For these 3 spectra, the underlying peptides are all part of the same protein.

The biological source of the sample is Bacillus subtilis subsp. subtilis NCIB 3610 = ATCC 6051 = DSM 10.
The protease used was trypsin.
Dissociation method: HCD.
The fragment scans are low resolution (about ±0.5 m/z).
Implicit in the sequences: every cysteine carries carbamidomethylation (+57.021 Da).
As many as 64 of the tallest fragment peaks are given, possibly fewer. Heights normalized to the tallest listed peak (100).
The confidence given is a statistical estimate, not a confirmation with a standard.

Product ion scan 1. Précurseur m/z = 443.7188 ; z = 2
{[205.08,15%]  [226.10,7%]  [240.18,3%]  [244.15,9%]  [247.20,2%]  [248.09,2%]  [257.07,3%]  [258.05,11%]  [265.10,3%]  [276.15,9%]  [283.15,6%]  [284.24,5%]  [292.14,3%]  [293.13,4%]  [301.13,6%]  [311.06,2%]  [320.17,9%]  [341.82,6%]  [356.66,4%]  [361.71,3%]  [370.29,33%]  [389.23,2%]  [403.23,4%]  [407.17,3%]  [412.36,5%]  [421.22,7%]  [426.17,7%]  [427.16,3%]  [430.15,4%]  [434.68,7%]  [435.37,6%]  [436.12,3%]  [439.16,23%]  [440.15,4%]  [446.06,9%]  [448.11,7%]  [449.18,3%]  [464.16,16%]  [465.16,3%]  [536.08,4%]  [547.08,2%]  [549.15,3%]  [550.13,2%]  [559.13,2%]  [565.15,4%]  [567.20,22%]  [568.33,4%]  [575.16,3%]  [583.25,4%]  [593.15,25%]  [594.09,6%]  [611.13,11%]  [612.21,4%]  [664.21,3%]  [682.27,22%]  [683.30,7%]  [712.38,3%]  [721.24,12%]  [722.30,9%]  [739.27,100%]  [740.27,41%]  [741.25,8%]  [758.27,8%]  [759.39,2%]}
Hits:
1) FGDKYEK (confidence 0.99)
Fragment assignments:
ion	m/z
b2	205.08
y2-18	258.05
y2	276.15
a3	292.14
b3	320.17
y6^2	370.29
b4-18	430.15
y3	439.16
y3 iso1	440.15
b4	448.11
b4 iso1	449.18
y4	567.20
y4 iso1	568.33
a5	583.25
b5-18	593.15
b5-18 iso1	594.09
b5	611.13
b5 iso1	612.21
y5	682.27
y5 iso1	683.30
y6-18	721.24
y6	739.27

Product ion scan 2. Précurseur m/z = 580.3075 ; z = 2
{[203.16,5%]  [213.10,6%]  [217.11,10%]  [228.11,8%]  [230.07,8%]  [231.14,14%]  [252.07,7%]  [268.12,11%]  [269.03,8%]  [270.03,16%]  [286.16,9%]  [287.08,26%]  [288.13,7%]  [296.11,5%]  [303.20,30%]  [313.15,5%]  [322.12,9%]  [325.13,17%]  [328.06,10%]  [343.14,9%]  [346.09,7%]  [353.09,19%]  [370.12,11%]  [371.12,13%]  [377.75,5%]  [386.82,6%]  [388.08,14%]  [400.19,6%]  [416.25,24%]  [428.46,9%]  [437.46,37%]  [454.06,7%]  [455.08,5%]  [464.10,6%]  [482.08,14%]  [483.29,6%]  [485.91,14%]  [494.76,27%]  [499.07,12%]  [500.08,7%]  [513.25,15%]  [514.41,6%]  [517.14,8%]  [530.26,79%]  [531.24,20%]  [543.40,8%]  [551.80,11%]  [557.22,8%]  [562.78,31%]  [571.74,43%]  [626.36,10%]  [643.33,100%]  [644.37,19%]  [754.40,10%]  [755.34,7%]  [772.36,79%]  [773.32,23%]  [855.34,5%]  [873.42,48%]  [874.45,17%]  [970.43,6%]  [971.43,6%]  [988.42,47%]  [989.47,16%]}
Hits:
1) GNDTEINIKR (confidence 0.99)
Fragment assignments:
ion	m/z
b3-17	270.03
y2-17	286.16
b3	287.08
y2	303.20
y5^2	322.12
b4-18	370.12
b4-17	371.12
y6-18^2	377.75
y6^2	386.82
b4	388.08
y3	416.25
y7^2	437.46
y8^2	494.76
b5-18	499.07
y4-17	513.25
y4-17 iso1	514.41
b5	517.14
y4	530.26
y4 iso1	531.24
y9^2	551.80
y5-17	626.36
y5	643.33
y5 iso1	644.37
y6-18	754.40
y6	772.36
y6 iso1	773.32
y7-18	855.34
y7	873.42
y7 iso1	874.45
y8-18	970.43
y8	988.42
y8 iso1	989.47

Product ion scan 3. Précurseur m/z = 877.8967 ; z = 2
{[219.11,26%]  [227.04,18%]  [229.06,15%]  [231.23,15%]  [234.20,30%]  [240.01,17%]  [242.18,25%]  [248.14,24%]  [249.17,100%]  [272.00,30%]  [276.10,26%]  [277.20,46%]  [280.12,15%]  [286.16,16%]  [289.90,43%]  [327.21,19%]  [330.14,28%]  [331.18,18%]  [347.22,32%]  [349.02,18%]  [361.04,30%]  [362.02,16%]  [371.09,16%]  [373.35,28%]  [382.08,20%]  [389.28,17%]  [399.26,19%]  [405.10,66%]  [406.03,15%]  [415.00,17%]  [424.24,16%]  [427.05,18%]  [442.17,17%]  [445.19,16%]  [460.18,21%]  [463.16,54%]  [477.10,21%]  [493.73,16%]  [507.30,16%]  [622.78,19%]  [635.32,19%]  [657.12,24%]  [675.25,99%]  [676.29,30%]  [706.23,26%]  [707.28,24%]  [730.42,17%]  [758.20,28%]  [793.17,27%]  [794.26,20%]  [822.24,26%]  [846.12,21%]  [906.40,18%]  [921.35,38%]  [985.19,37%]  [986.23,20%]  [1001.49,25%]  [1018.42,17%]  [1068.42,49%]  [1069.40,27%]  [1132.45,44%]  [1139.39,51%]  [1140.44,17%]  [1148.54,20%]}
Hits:
1) YIQFAFYM[Oxidation]PDNSSR (confidence 0.99)
Fragment assignments:
ion	m/z
a2	249.17
b2	277.20
y3	349.02
b3	405.10
b3 iso1	406.03
y4-18	445.19
y4	463.16
y6	675.25
y6 iso1	676.29
y7	822.24
y8	985.19
y8 iso1	986.23
y9	1132.45

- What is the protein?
  Uncharacterized protein YddJ (yddJ, P96647).

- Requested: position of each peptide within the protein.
  GNDTEINIKR (40-49), YIQFAFYMPDNSSR (62-75), FGDKYEK (86-92).

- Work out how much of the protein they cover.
  25% (31 of 126 residues).